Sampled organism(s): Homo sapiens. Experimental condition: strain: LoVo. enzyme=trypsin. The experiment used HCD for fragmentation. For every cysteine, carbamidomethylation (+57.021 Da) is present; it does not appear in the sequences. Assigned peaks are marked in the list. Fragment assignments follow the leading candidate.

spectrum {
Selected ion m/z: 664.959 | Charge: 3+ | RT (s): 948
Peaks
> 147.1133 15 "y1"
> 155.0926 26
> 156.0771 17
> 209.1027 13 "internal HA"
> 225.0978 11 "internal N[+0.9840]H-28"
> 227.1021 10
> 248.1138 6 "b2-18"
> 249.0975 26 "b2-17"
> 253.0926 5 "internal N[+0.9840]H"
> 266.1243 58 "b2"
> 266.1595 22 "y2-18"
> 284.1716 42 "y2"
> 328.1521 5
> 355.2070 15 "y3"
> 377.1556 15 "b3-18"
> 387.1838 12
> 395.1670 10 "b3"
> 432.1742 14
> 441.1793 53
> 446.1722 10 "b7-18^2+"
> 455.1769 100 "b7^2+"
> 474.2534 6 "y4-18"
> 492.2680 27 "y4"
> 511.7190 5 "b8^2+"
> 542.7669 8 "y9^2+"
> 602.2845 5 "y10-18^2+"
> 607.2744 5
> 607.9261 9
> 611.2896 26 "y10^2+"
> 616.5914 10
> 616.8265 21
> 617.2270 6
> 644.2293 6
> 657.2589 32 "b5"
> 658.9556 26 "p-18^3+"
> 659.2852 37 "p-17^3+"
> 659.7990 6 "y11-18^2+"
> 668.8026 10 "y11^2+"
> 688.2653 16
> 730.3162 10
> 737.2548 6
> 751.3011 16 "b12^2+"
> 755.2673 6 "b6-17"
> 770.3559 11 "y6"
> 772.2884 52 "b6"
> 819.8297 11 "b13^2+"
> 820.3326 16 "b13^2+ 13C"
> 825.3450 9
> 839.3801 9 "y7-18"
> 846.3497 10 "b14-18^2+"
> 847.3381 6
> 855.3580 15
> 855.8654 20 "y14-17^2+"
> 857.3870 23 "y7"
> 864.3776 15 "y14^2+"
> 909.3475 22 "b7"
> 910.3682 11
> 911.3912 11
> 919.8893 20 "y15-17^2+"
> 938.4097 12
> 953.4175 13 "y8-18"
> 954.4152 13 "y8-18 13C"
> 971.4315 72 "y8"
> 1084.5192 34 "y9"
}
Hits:
- HQEFDN[+0.9840]HINSYDHAHK (high, 99%)
Mods: deamidation on N6; Monoisotopic mass: 1991.8511 Da; Intensity explained: 76%; Backbone bonds with an ion: 12 of 15; Observed mass: 1991.855 Da; Residues whose order the peaks leave open: H1-Q2, F4-D5, Y11-D12